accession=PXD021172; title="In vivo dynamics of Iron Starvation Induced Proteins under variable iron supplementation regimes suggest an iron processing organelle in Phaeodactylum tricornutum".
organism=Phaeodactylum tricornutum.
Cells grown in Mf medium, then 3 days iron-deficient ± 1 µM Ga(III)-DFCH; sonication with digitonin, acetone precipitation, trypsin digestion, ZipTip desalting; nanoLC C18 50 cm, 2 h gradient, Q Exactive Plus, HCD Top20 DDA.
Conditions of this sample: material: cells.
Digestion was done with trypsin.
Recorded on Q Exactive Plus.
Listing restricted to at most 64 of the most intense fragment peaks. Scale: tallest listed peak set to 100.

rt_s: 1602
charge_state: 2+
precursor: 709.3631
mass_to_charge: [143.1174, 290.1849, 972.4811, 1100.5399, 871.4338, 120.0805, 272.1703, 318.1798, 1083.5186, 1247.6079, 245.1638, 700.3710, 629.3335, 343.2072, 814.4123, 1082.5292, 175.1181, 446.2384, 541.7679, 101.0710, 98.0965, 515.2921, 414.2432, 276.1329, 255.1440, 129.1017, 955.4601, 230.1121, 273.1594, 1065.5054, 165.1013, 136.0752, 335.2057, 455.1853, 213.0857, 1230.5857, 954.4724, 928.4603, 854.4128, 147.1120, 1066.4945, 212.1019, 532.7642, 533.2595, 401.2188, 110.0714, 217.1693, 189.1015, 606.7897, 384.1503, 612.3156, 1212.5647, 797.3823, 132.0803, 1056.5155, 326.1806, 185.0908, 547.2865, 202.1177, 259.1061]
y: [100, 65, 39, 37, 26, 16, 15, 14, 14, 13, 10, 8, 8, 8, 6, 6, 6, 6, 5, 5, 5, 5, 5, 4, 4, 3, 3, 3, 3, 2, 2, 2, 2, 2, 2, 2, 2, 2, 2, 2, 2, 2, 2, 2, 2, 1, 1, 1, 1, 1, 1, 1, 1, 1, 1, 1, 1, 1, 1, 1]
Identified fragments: 175.12: y1+; 272.17: y2+; 343.21: y3+; 414.24: y4+; 515.29: y5+; 629.33: y6+; 700.37: y7+; 814.41: y8+; 871.43: y9+; 972.48: y10+; 1100.54: y11+; 1247.61: y12+; 318.18: b2+; 446.24: b3+; 547.29: b4+; 255.14: y2-NH3+; 326.18: y3-NH3+; 797.38: y8-NH3+; 854.41: y9-NH3+; 954.47: y10-H2O+; 955.46: y10-NH3+; 1082.53: y11-H2O+; 1083.52: y11-NH3+; 541.77: y11-H2O++; 1230.59: y12-NH3+; 143.12: a1+; 290.18: a2+; 202.12: int(QT-CO); 212.10: int(QT-H2O); 230.11: int(QT); 276.13: int(FQ); 101.07: imm. Q; 120.08: imm. F
Call: [+57.0215]-LFQTGNANTAAPR, 0.80
Precursor neutral mass: 1416.712 Da